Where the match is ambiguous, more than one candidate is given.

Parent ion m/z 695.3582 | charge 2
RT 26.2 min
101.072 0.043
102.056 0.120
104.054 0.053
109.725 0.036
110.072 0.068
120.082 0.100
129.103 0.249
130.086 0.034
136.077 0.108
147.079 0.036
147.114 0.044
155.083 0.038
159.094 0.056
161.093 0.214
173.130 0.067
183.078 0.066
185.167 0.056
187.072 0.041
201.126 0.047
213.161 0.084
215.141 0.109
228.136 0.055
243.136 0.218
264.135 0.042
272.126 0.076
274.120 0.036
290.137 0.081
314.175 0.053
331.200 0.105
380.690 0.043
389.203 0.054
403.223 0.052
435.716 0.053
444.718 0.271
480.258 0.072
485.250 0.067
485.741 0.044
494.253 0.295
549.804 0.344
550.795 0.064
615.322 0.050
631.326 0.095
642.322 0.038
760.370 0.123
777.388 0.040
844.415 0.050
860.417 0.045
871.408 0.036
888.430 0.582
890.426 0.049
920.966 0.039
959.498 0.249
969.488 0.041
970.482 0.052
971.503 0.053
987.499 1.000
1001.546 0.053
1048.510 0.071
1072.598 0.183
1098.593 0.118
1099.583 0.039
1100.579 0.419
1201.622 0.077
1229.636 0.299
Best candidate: LRMTEEQVIEAA
Probability correct: 60%
Next best: LRMETEQVIEAA (35%)
The order of two neighbouring residues is in doubt.
Annotation under the best match: 161.093 y2 | 290.137 y3 | 403.223 y4 | 631.326 b5 | 760.370 b6 | 380.690 b6++ | 888.430 b7 | 444.718 b7++ | 987.499 b8 | 494.253 b8++ | 1100.579 b9 | 550.795 b9++ | 1229.636 b10 | 615.322 b10++ | 272.126 y3-H2O | 871.408 b7-NH3 | 435.716 b7-H2O++ | 969.488 b8-H2O | 485.741 b8-NH3++ | 642.322 b11-NH3++ | 959.498 a8 | 185.167 internal VI-CO | 213.161 internal VI | 215.141 internal IE-CO | 228.136 internal QV | 243.136 internal IE | 314.175 internal IEA | 101.072 imm(Q) | 102.056 imm(E) | 104.054 imm(M)

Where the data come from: Taxonomy: Desulfofundulus sp. TPOSR. Cleaved with trypsin. Data were collected with HCD fragmentation on Orbitrap Exploris 480.